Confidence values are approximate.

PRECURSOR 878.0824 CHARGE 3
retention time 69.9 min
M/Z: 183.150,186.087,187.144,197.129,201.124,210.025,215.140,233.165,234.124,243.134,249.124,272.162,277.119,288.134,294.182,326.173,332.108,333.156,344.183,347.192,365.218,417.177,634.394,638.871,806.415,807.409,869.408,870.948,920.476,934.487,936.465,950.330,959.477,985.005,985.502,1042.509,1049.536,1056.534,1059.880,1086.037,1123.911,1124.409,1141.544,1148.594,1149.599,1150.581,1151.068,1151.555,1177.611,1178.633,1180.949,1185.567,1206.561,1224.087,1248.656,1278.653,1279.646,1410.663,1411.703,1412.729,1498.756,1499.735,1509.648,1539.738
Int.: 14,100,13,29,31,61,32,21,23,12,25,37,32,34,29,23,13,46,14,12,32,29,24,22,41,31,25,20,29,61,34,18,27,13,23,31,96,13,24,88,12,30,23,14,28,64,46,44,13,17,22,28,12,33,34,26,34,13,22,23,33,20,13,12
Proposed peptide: ANFESDEVELSYAKN(+0.98)GQDLGVAFK
Probability correct: 98%
Share of listed intensity explained: 49%
Cleavages seen: 17 of 23
Protein: Heterogeneous nuclear ribonucleoprotein U (HNRNPU, Q00839)
Explained peaks:
294.18  y2+ +FK
365.22  y3+ +A
634.39  y6+ +LGV
934.49  y9+ +GQD
1049.54  y10+ +N(+0.98)
1177.61  y11+ +K
1248.66  y12+ +A
1411.70  y13+ +Y
1498.76  y14+ +S
806.42  y15++ +L
870.95  y16++ +E
920.48  y17++ +V
985.01  y18++ +E
1042.51  y19++ +D
1086.04  y20++ +S
1224.09  y22++ +FE
186.09  b2+ +AN
333.16  b3+ +F
1141.54  y21-H2O++
201.12  int(LS)
215.14  int(EL-CO)
243.13  int(EL)
249.12  int(FE-CO)
277.12  int(FE)
332.11  int(ESD)
985.50  y18++ isotope

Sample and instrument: Biological source: Homo sapiens. Recorded for this sample: material: lung tissue; clinical group: lung adenocarcinoma tumor; method: nanoLC-MS/MS, Q Exactive Plus, data-dependent, label-free. The fragments were produced by HCD.